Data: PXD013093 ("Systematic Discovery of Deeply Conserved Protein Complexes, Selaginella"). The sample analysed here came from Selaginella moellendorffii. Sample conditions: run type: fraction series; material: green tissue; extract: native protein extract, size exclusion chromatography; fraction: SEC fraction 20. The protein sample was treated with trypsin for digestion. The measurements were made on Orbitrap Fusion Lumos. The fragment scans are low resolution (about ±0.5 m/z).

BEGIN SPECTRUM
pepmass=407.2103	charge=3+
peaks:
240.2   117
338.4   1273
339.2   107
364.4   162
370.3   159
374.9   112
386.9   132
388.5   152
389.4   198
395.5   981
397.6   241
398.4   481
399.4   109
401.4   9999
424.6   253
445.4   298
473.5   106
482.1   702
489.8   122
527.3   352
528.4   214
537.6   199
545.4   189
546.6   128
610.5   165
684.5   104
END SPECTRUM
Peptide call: EKDGDTEGLKK [near certain]
Mods: none
Molecular formula: C50H86N14O21
Theoretical neutral mass: 1218.6092 Da
Precursor error: -0.1 ppm
Matched intensity: 81%
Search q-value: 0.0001
Fragment annotation:
- 401.4: p-H2O³⁺
- 338.4: y6²⁺
- 395.5: y7²⁺
- 482.1: y9²⁺
- 527.3: b5-H2O
- 445.4: y4
- 424.6: y8²⁺